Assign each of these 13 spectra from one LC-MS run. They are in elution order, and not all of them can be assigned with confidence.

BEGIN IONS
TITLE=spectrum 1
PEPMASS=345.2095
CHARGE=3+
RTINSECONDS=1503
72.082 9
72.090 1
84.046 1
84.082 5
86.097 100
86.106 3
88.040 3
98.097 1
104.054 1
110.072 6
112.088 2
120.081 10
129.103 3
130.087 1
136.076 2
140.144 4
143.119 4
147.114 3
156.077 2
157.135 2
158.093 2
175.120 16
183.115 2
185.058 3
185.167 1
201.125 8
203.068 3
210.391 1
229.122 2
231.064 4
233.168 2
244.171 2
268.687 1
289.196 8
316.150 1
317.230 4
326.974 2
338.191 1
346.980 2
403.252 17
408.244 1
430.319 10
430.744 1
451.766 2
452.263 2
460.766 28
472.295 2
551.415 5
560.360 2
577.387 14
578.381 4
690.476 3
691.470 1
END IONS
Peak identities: 86.097 immonium L/I, 460.766 y7(2+), 403.252 y6(2+), 175.120 y1, 577.387 y4, 120.081 immonium F, 430.319 y3, 289.196 y4(2+), 201.125 a2, 231.064 int(DD), 317.230 y2, 88.040 immonium D, 690.476 y5, 203.068 int(DD-CO), 451.766 y7-H2O(2+), 112.088 immonium R-NH3, 229.122 b2, 560.360 y4-NH3, 158.093 y1-NH3, 316.150 a3
Top candidate: LDDLFLK(me)R, highly likely, 90%
Calculated mass: 1032.5968 Da; Intensity explained: 75%; Backbone bonds with an ion: 7 of 7; Protein: Leucine-rich PPR motif-containing protein, mitochondrial (LRPPRC, P42704); Stretches of unproven order: none

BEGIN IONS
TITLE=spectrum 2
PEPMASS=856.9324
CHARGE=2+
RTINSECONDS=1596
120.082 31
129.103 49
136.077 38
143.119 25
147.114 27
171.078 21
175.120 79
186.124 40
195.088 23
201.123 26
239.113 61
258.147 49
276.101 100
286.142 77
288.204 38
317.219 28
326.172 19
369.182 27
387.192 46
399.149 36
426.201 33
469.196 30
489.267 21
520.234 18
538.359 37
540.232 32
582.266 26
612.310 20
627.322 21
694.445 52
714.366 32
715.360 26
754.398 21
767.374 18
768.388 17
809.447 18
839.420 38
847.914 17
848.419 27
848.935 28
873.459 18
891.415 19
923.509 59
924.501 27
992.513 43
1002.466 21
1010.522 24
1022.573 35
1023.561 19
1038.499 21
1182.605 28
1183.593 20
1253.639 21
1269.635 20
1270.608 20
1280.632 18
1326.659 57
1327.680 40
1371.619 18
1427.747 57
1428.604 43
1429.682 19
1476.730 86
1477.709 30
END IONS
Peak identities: 175.120 y1, 286.142 b3, 923.509 y8, 1326.659 y12, 694.445 y6, 258.147 a3, 387.192 b4, 288.204 y2, 1022.573 y9, 426.201 b5-H2O, 714.366 y13(2+), 1182.605 y10, 848.419 precursor-NH3(2+), 369.182 b4-H2O, 1269.635 y11, 847.914 precursor-H2O(2+)
Top candidate: (fo)-SAVTGSC(cam)VNDGVHIIR, highly likely, 85% / anything else, less likely, 15%
Calculated mass: 1711.8312 Da; Intensity explained: 32%; Backbone bonds with an ion: 9 of 15; Protein: Cubilin (CUBN, O60494); Stretches of unproven order: S1-V3, N9-D10, G11-I14

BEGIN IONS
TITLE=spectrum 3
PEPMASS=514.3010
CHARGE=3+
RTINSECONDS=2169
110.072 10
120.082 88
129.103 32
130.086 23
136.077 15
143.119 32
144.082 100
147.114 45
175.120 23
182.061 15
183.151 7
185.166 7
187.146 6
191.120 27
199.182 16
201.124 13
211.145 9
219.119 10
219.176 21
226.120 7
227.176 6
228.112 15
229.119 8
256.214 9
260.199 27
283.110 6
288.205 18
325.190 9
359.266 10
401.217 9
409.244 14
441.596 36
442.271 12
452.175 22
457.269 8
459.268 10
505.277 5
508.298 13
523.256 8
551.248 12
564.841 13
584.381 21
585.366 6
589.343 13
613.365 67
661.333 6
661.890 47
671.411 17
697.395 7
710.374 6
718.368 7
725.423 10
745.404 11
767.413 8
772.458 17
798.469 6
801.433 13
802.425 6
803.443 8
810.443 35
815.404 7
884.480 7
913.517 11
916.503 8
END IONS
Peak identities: 120.082 immonium F, 613.365 y10(2+), 661.890 y11(2+), 441.596 y11(3+), 191.120 a2, 175.120 y1, 288.205 y2, 409.244 y10(3+), 508.298 y8(2+), 564.841 y9(2+), 916.503 y7, 803.443 y6, 697.395 y12(2+)
Top candidate: FAPPLVIK(me)EDELR, about even, 45% / FAPPLVIKE(me)DELR, less likely, 15% / FAPPLVIKEDE(me)LR, less likely, 15% / FAPPLVIKED(me)ELR, less likely, 10%
The fragments leave the site open.
Protein: Ornithine aminotransferase, mitochondrial (OAT, P04181)

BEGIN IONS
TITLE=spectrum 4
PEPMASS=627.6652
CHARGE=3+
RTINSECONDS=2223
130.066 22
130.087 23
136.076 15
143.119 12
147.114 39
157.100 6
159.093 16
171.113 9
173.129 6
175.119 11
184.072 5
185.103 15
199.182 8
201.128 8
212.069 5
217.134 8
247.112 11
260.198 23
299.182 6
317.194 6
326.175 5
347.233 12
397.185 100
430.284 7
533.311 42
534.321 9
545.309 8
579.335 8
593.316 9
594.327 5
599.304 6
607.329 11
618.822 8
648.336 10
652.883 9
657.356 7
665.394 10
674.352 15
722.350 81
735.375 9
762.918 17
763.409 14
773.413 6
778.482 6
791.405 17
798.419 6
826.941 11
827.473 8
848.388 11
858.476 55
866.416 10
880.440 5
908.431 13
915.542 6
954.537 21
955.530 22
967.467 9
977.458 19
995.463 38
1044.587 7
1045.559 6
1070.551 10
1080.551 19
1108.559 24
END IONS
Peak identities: 147.114 y1, 130.087 y1-NH3, 762.918 y13(2+), 136.076 immonium Y, 826.941 y15(2+), 665.394 y6, 652.883 y11(2+), 579.335 y10(2+), 1044.587 y9, 915.542 y8, 798.419 y14(2+), 778.482 y7, 212.069 b2-NH3
Top candidate: NNGAGYFLEHLAFK(me)GTK, highly likely, 85% / anything else, less likely, 15%
Calculated mass: 1879.9581 Da; Intensity explained: 16%; Backbone bonds with an ion: 10 of 16; Protein: Cytochrome b-c1 complex subunit 1, mitochondrial (UQCRC1, P31930); Stretches of unproven order: G5-Y6, A12-T16

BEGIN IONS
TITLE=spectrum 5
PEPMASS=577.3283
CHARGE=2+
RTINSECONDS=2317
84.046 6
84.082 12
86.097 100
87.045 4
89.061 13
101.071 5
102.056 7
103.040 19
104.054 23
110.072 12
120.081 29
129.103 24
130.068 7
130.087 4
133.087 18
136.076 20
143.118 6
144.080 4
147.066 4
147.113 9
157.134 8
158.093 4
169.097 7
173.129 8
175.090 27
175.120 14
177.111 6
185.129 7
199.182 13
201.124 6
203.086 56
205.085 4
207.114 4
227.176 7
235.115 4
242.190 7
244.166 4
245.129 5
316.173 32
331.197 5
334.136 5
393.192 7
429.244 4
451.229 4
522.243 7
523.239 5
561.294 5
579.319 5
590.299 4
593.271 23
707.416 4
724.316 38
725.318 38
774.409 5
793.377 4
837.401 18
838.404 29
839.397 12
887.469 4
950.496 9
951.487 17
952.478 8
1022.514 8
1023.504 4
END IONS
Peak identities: no ion series assigned
Top candidate: no confident match

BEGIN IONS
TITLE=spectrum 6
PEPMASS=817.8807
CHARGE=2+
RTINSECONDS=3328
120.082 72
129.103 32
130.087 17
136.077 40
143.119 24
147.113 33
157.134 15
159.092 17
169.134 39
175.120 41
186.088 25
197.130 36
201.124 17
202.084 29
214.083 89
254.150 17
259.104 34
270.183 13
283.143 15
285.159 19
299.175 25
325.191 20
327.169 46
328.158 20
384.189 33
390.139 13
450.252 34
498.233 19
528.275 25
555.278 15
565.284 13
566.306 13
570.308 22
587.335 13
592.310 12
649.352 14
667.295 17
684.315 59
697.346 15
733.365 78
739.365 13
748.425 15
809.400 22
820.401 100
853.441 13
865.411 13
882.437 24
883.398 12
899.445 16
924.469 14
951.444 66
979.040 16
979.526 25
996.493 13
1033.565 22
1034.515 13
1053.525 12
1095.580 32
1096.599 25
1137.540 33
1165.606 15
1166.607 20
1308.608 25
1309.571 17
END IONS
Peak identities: 820.401 y7, 214.083 b2, 733.365 y6, 120.082 immonium F, 951.444 y8, 684.315 b6, 327.169 b3, 175.120 y1, 450.252 y3, 384.189 b4, 1137.540 y9, 1308.608 y11, 299.175 a3, 186.088 a2, 498.233 b5, 285.159 int(LGN), 159.092 immonium W, 667.295 b6-NH3, 565.284 y4
Top candidate: (fo)-GQLGNWMSPADFQR, highly likely, 90%
Calculated mass: 1633.7307 Da; Intensity explained: 48%; Backbone bonds with an ion: 10 of 13; Protein: Phosphoenolpyruvate carboxykinase [GTP], mitochondrial (PCK2, Q16822); Stretches of unproven order: G1-Q2, P9-A10, F12-Q13

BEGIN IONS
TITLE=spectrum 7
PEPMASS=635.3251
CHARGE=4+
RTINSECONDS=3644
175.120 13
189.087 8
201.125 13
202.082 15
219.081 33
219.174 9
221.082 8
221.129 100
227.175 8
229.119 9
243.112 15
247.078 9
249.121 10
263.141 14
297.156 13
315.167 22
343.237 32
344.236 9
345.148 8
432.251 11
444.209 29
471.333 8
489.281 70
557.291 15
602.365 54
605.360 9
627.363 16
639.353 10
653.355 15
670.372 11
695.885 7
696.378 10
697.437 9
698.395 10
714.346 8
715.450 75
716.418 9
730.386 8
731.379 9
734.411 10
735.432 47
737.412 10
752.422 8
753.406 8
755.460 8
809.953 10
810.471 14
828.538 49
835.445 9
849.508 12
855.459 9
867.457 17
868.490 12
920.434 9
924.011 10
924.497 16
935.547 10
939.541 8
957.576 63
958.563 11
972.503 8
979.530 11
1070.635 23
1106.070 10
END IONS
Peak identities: 219.081 a2, 867.457 y14(2+), 175.120 y1, 979.530 y16-NH3(2+), 734.411 y6, 809.953 y13(2+), 924.011 y15(2+), 639.353 y10(2+), 247.078 b2, 716.418 y6-H2O, 695.885 y11(2+)
Top candidate: DMTSEQLDDILK(me)YHTEIVFAR, less likely, 35% / anything else, more likely than not, 65%

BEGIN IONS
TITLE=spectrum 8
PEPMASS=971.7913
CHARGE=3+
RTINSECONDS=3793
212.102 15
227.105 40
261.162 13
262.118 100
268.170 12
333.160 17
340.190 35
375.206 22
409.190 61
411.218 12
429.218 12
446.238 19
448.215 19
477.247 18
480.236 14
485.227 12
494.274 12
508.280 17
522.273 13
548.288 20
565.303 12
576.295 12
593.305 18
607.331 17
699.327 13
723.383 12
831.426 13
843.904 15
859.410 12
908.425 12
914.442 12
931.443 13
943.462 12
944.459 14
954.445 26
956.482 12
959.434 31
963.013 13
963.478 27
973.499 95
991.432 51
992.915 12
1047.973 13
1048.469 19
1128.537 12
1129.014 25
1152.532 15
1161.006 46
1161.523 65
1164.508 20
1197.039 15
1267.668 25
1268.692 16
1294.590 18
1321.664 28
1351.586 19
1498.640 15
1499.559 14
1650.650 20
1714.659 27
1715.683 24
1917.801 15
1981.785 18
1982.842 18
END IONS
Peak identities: 262.118 b2, 409.190 b3, 991.432 y18(2+), 1161.006 y21(2+), 340.190 int(PEL), 959.434 y18-CH4SO(2+), 375.206 int(NFL), 1048.469 y19(2+) M+1, 446.238 int(NFLA), 448.215 y4, 593.305 b5, 508.280 int(PELPA), 1268.692 b12-H2O, 1498.640 y13, 1047.973 y19(2+), 522.273 b4, 699.327 y6, 494.274 a4
Top candidate: FNFLAPELPAVSEFSTSETM(ox)GH(cam)SADR, less likely, 35% / anything else, more likely than not, 65%

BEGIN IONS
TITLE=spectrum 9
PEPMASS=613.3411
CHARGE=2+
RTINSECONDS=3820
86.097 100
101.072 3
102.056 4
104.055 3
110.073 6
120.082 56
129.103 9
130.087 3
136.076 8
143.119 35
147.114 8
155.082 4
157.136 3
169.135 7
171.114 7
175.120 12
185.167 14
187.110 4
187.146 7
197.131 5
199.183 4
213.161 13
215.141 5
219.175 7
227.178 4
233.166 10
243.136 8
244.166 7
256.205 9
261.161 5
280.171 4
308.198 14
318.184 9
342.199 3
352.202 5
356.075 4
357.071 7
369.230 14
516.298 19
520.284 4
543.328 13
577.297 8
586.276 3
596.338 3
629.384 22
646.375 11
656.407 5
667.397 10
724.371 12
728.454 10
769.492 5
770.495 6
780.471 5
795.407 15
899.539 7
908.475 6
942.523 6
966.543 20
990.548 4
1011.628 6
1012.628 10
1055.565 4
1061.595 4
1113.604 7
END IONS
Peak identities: no ion series assigned
Top candidate: no reliable match

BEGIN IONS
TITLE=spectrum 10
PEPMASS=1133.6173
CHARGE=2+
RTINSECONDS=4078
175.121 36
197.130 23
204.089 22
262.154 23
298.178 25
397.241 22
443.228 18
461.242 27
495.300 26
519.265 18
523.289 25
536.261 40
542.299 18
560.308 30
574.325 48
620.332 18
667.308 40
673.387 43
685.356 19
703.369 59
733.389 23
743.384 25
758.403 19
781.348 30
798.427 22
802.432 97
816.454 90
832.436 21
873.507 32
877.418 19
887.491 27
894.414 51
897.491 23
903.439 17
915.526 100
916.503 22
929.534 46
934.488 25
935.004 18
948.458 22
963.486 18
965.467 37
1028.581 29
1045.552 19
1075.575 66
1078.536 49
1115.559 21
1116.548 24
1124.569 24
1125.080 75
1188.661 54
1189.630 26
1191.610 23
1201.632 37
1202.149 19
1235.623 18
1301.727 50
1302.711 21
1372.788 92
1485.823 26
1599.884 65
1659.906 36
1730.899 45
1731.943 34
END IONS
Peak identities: 1372.788 y12, 1125.080 precursor-NH3(2+), 1075.575 y9, 1599.884 y14, 1188.661 y10, 894.414 b9, 1301.727 y11, 1078.536 b11, 536.261 b6, 667.308 b7, 965.467 b10, 175.121 y1, 873.507 y7, 781.348 b8, 1191.610 b12, 262.154 y2
Top candidate: NGGLGHMNIALLSDLTK(fo)QISR, highly likely, 85% / anything else, less likely, 15%
Calculated mass: 2265.1899 Da; Intensity explained: 34%; Backbone bonds with an ion: 10 of 20; Protein: Thioredoxin-dependent peroxide reductase, mitochondrial (PRDX3, P30048); Stretches of unproven order: N1-H6, S13-D14, L15-I19

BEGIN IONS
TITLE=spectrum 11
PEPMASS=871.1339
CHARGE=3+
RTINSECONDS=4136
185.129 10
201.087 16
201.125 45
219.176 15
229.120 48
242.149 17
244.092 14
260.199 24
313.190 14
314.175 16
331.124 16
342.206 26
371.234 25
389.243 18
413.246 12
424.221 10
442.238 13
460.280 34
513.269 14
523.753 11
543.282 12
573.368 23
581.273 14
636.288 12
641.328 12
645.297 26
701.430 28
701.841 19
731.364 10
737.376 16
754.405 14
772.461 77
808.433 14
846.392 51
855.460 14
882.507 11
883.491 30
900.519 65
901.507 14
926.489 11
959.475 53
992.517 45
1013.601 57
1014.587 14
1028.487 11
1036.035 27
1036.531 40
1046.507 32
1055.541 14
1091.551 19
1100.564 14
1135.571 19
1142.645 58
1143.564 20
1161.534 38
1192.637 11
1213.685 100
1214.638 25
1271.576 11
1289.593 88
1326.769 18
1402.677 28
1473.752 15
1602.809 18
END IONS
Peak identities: 229.120 b2, 201.125 a2, 992.517 y18(2+), 1036.531 y19(2+) M+1, 1036.035 y19(2+), 342.206 b3, 1135.571 y21(2+), 1091.551 y20-NH3(2+), 808.433 y14(2+), 413.246 b4, 424.221 y7-H2O(2+)
Top candidate: DILAQSPAAEPLK(me)NIGNLFEEAEK, less likely, 15% / DILAQSPAAEPLKNIGNLFEE(me)AEK, less likely, 5% / DILAQSPAAEPLKNIGNLFEEAE(me)K, less likely, 5% / DILAQSPAAEPLKNIGNLFE(me)EAEK, less likely, 5% / anything else, more likely than not, 70%
The fragments leave the site open.

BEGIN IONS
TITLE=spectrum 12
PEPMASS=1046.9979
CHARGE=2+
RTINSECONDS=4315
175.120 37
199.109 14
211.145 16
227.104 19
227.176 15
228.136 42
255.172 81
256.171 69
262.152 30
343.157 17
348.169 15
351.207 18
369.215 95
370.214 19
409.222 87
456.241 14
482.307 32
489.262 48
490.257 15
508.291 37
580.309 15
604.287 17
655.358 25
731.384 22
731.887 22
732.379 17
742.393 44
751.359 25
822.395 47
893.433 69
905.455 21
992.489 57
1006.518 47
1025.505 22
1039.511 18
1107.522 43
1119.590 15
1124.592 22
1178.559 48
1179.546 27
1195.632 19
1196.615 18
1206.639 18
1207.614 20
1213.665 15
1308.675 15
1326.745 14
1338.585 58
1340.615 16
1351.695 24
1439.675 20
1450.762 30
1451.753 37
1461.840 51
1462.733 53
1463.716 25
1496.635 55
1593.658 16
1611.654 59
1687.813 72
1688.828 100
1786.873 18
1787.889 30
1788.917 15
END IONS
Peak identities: 369.215 b3, 409.222 y3, 255.172 b2, 1338.585 y11, 992.489 y8, 1178.559 y10, 742.393 y6, 1107.522 y9, 175.120 y1, 508.291 y4, 262.152 y2, 655.358 y5, 905.455 y7, 351.207 b3-H2O, 227.176 a2
Top candidate: (fo)-LLNLDGTC(cam)ADSYSFVFSR, highly likely, 85% / anything else, less likely, 15%
Calculated mass: 2091.9572 Da; Intensity explained: 32%; Backbone bonds with an ion: 13 of 17; Protein: Retinol-binding protein 4 (RBP4, P02753); Stretches of unproven order: L1-L2, L4-T7

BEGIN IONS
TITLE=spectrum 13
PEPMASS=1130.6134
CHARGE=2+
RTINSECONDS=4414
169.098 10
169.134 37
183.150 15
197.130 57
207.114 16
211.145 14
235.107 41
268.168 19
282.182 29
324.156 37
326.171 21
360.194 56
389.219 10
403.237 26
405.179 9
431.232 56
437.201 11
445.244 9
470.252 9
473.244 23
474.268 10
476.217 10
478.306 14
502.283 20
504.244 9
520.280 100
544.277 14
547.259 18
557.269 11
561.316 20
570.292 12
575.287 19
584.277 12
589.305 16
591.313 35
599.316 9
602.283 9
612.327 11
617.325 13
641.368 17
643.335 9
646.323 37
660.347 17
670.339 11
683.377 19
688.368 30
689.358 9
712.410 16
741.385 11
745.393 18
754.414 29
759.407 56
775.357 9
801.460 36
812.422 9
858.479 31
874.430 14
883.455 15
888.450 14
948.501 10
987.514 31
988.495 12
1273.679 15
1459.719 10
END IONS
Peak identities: 520.280 y5, 431.232 int(APVY), 759.407 b8, 360.194 int(PVY), 324.156 y3, 801.460 y8, 591.313 y6, 858.479 b9, 987.514 b10, 688.368 b7, 282.182 int(PIA), 473.244 int(PIDF), 326.171 int(VEP), 268.168 int(APV), 683.377 int(PIDFPI), 641.368 int(PIAPVY), 1273.679 y12, 478.306 int(PIAPV), 617.325 b6, 570.292 int(PIDFP), 741.385 b8-H2O, 389.219 int(VAFA), 1459.719 b14, 948.501 y9, 599.316 b6-H2O, 405.179 int(AFAD)
Top candidate: IVAFADAAVEPIDFPIAPVYAA, highly likely, 90%
Calculated mass: 2259.1827 Da; Intensity explained: 52%; Backbone bonds with an ion: 10 of 21; Protein: Acetyl-CoA acetyltransferase, mitochondrial (ACAT1, P24752); Stretches of unproven order: I1-D6, P11-D13, P15-I16, P18-V19, Y20-A22

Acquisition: The origin of the sample is Homo sapiens. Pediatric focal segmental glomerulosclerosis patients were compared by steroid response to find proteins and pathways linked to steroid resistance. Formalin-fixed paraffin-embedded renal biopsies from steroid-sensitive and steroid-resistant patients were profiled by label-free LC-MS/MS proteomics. Conditions of this sample: material: kidney biopsy, formalin-fixed paraffin-embedded; clinical group: focal segmental glomerulosclerosis (children). Protease for the digest: trypsin. Instrument: Q Exactive HF; fragmentation: HCD.